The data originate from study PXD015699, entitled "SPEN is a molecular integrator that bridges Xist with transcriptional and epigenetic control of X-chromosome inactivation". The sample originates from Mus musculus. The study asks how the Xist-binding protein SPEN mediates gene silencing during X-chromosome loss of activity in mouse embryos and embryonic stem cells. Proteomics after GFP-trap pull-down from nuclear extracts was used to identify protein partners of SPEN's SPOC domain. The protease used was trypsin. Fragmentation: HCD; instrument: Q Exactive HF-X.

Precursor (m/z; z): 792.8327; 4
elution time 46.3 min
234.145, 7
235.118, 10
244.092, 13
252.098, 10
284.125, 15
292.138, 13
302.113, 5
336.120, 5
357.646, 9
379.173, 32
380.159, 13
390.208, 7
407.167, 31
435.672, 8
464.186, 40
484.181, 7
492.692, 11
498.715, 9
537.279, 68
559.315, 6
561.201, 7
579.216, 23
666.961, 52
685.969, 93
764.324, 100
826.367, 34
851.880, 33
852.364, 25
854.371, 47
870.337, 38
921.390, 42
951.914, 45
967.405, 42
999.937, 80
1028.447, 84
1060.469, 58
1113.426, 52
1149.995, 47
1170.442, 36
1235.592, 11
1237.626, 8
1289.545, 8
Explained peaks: 390.208: y3, 537.279: y4, 826.367: y7, 1060.469: y9, 1289.545: y12, 854.371: y15++, 999.937: y18++, 666.961: y18+++, 1028.447: y19++, 685.969: y19+++, 1149.995: y22++, 921.390: y26+++, 407.167: b4, 464.186: b5, 579.216: b6, 870.337: b8, 435.672: b8++, 492.692: b10++, 1113.426: b11, 1170.442: b12, 252.098: b3-H2O, 561.201: b6-H2O, 484.181: b10-NH3++, 379.173: a4, 235.118: internal PH, 244.092: internal GGE, 284.125: internal EGP, 292.138: internal GPH, 336.120: internal GDY
Best candidate: DGPHGDYQGGEGPGHDFRGGDFSSSDFQSR
Confidence in the match: 0.90
Calculated monoisotopic mass: 3167.2990 Da; Explained intensity: 76%; Bond coverage: 13 of 29; Species: Mus musculus; Residues the ladder does not order: D1-H4, Y7-Q8, P13-H15, D16-R18, G19-D21, F22-S23, S24-D26, Q28-R30